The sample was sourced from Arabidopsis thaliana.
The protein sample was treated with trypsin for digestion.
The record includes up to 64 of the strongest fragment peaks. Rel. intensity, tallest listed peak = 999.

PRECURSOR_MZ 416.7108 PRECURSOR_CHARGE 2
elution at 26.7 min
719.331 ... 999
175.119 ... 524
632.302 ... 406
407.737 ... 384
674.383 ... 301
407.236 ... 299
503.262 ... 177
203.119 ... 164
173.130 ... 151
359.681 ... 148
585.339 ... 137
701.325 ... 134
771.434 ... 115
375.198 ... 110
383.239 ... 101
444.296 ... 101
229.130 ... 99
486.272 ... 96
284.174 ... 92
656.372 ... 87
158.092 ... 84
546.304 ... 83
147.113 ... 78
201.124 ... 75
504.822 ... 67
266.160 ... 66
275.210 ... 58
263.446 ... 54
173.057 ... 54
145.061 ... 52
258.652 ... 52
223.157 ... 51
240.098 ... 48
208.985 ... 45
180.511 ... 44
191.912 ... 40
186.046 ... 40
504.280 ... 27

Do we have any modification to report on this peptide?
No, nothing to report.

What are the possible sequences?
LSEQAER
P(correct): 0.95

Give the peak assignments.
{"158.092": "y1-NH3", "173.130": "a2", "175.119": "y1", "201.124": "b2", "375.198": "y3", "503.262": "y4", "632.302": "y5", "701.325": "y6-H2O", "719.331": "y6"}
Apparently also in the isolation window: RTEVVAR (2+), giving y4 444.296, b5 585.339, b6 656.372, y6 674.383